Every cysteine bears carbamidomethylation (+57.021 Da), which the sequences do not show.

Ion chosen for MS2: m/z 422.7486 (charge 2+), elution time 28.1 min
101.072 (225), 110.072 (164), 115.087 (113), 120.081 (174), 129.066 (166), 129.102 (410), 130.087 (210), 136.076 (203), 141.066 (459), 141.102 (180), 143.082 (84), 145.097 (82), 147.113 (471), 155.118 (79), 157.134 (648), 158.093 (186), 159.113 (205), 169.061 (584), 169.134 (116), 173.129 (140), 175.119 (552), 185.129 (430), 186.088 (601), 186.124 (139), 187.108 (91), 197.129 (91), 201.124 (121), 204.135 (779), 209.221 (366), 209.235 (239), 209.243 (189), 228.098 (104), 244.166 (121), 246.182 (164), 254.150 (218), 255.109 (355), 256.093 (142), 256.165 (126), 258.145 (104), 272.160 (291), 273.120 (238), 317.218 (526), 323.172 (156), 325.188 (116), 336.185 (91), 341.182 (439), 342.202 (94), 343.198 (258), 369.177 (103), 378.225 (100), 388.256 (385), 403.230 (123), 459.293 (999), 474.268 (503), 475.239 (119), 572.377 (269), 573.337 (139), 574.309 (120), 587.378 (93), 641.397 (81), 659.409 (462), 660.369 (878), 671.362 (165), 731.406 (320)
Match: ANSLAALGK, probability 99%
Chemical formula: C36H65N11O12 | Calculated monoisotopic mass: 843.4814 Da | Error: +1.5 ppm | From protein: Fructose-bisphosphate aldolase (A0A1I8GQU2) | Species: Macrostomum lignano
Assigned peaks: 129.102 [y1-H2O+], 130.087 [y1-NH3+], 147.113 [y1+], 158.093 [a2+], 169.061 [b2-NH3+], 186.088 [b2+], 186.124 [y2-H2O+], 187.108 [y2-NH3+], 204.135 [y2+], 254.150 [internal SLA-H2O], 255.109 [b3-H2O+], 256.093 [b3-NH3+], 256.165 [internal LAA], 272.160 [internal SLA], 273.120 [b3+], 317.218 [y3+], 343.198 [internal SLAA], 369.177 [b4-NH3+], 378.225 [y8-H2O++], 388.256 [y4+], 459.293 [y5+], 572.377 [y6+], 641.397 [y7-H2O+], 659.409 [y7+]

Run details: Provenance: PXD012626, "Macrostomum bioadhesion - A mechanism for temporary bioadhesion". The sample analysed here came from Macrostomum lignano. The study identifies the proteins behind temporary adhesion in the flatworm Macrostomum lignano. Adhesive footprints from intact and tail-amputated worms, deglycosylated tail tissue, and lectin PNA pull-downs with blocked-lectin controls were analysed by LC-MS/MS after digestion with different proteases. Conditions of this sample: strain: DV1; material: tail tissue; extract: deglycosylated. Protease used: trypsin. Fragmentation was carried out by HCD, with Q Exactive as the instrument.